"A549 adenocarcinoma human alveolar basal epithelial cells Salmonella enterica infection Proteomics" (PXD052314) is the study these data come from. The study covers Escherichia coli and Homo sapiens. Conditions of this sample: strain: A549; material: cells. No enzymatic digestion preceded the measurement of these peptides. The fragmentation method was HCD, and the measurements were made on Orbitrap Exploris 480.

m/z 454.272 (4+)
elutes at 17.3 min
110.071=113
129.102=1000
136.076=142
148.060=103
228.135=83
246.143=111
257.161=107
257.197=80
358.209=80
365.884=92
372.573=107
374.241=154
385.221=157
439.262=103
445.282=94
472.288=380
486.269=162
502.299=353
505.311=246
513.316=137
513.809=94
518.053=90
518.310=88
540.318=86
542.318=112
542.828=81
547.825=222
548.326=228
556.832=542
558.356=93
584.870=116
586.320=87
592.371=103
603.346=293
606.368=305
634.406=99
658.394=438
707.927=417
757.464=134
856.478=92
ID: KKLVKGHAYSVTGAKQV
P(correct): 0.99
Modified residues: none | Elemental formula: C82H140N24O22 | Share of listed intensity explained: 57% | Backbone bonds with an ion: 8 of 16 | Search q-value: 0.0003 | Taxon: Homo sapiens | Observed mass: 1813.059 Da
Identified fragments: 129.10 [b2²⁺], 556.83 [b10²⁺], 502.30 [y5], 606.37 [b11²⁺], 603.35 [y6], 548.33 [b10-H2O²⁺+i], 547.83 [b10-H2O²⁺], 385.22 [internal-GAKQ], 374.24 [y3], 136.08 [imm(Y)], 513.32 [b9²⁺], 110.07 [imm(H)], 246.14 [y2], 257.16 [internal-KQ], 445.28 [y4], 586.32 [y6-NH3], 228.14 [y2-H2O], 358.21 [internal-TGAK], 257.20 [b2]